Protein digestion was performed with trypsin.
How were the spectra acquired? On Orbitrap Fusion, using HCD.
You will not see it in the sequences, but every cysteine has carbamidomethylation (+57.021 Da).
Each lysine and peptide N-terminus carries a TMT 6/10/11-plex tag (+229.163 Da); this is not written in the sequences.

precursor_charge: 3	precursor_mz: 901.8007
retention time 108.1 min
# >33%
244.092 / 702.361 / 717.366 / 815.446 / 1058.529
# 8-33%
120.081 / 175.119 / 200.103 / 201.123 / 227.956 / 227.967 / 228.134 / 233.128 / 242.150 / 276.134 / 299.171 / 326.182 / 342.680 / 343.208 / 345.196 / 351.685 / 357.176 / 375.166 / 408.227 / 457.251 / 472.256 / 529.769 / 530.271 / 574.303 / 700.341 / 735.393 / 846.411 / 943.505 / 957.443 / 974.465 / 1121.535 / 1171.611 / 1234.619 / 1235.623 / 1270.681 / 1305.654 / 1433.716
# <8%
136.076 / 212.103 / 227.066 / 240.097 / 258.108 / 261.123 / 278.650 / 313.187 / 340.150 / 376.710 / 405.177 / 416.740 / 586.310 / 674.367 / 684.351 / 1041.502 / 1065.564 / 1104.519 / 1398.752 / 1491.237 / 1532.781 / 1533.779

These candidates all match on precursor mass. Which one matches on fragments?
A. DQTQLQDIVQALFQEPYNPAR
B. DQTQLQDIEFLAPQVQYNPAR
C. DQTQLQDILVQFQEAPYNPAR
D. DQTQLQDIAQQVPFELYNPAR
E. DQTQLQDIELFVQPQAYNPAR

Option A. Ion matches (b and y): 20 for A, 12 for B, 13 for C, 12 for D and 12 for E.

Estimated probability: 99%
Peak assignments: Imm-F at 120.081; Imm-Y at 136.076; y1 at 175.119; int(QA) at 200.103; int(NP) at 212.103; int(VQ) at 228.134; int(PY-CO) at 233.128; int(QE-H2O) at 240.097; int(QL) at 242.150; int(QD) at 244.092; int(QE) at 258.108; int(PY) at 261.123; int(FQ) at 276.134; int(VQA) at 299.171; int(QAL) at 313.187; y3-NH3 at 326.182; y3 at 343.208; b1 at 345.196; int(LQD) at 357.176; int(PYN) at 375.166; int(FQE) at 405.177; y4 at 457.251; b3 at 574.303; a4 at 674.367; b4-H2O at 684.351; y6-NH3 at 700.341; b4 at 702.361; y6 at 717.366; b5 at 815.446; y7 at 846.411; b6 at 943.505; y8-NH3 at 957.443; y8 at 974.465; b7-NH3 at 1041.502; b7 at 1058.529; y9-NH3 at 1104.519; y9 at 1121.535; b8 at 1171.611; y10 at 1234.619; y10 isotope at 1235.623; b9 at 1270.681; y11 at 1305.654; b10 at 1398.752; y12 at 1433.716; y13 at 1532.781; y13 isotope at 1533.779